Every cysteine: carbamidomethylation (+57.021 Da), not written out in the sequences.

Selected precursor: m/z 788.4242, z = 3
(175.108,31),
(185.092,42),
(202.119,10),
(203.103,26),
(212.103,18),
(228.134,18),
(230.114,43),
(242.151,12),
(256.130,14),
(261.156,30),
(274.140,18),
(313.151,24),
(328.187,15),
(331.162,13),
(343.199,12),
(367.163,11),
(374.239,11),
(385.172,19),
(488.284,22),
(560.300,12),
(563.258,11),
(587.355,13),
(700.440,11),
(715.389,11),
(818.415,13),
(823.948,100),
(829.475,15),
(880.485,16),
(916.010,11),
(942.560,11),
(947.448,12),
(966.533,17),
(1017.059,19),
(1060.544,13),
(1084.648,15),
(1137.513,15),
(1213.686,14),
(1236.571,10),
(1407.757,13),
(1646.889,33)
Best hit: TTQTTAIPAAGHEAAIEIVNLNK (almost certain, 99%)
Modifications: none
Formula: C102H171N29O35
Monoisotopic mass: 2362.2492 Da
Error: +0.6 ppm
Backbone bonds with an ion: 16 of 22
Protein's organism: Paracoccus denitrificans
Precursor neutral mass: 2362.251 Da
Marked peaks:
261.156,y2
374.239,y3
488.284,y4
587.355,y5
700.440,y6
829.475,y7
942.560,y8
1084.648,y10
1213.686,y11
1407.757,y13
1646.889,y16
823.948,y16(2+)
880.485,y17(2+)
916.010,y18(2+)
966.533,y19(2+)
1017.059,y20(2+)
203.103,b2
331.162,b3
185.092,b2-18
313.151,b3-18
175.108,a2
202.119,TQ-28 internal
212.103,TQ-18 internal
228.134,NL internal
230.114,TQ internal
256.130,TTA-18 internal
274.140,TTA internal
563.258,PAAGHE internal

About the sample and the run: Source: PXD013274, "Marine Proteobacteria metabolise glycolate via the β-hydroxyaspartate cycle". The origin of the sample is Paracoccus denitrificans PD1222. The sample: strain: PD1222; material: cells; time: mid-exponential phase; extract: SDS lysate, tryptic peptides (SP3). The digesting enzyme was trypsin. MS instrument: Q Exactive.